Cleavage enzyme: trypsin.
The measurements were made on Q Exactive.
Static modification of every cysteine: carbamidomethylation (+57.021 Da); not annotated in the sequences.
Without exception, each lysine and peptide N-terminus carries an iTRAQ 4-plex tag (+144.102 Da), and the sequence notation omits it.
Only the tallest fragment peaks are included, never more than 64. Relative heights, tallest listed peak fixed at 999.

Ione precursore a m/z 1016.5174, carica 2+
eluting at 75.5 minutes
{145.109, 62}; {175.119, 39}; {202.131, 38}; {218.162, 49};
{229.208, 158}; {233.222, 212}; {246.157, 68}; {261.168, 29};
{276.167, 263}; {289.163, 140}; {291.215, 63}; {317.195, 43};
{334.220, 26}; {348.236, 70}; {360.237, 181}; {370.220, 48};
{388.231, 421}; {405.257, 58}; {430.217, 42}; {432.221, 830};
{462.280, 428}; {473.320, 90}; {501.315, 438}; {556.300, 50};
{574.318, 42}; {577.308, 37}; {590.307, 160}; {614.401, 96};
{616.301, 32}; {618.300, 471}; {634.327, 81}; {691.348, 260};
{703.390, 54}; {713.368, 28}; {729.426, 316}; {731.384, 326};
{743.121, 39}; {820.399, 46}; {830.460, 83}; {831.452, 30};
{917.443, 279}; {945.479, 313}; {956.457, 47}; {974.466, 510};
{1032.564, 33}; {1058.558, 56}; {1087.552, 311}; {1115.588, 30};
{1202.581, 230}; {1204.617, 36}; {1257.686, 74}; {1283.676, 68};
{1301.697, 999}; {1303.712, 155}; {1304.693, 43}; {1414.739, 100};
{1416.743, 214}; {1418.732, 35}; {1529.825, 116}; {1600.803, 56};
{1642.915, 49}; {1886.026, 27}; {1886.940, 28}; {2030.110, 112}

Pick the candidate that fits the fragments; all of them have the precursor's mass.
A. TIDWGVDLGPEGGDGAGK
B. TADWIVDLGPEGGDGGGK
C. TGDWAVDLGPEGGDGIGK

Candidate B, TADWIVDLGPEGGDGGGK. The b and y ions that match come to 3 for A, 23 for B and 3 for C.

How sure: 99%
Interpreted peaks: 432.221: b3 | 974.466: y10 | 618.300: b4 | 462.280: y4 | 388.231: y3-NH3 | 731.384: b5 | 945.479: b7 | 1087.552: y11 | 917.443: y9 | 691.348: y7 | 1202.581: y12 | 590.307: a4 | 1414.739: y14 | 830.460: b6 | 634.327: y6 | 348.236: y2 | 246.157: b1 | 291.215: y1 | 145.109: cleaved tag | 405.257: y3 | 1600.803: y15 | 1058.558: b8 | 703.390: a5 | 218.162: a1 | 956.457: y10-H2O | 820.399: y8 | 317.195: b2 | 577.308: y5 | 1115.588: b9 | 713.368: b5-H2O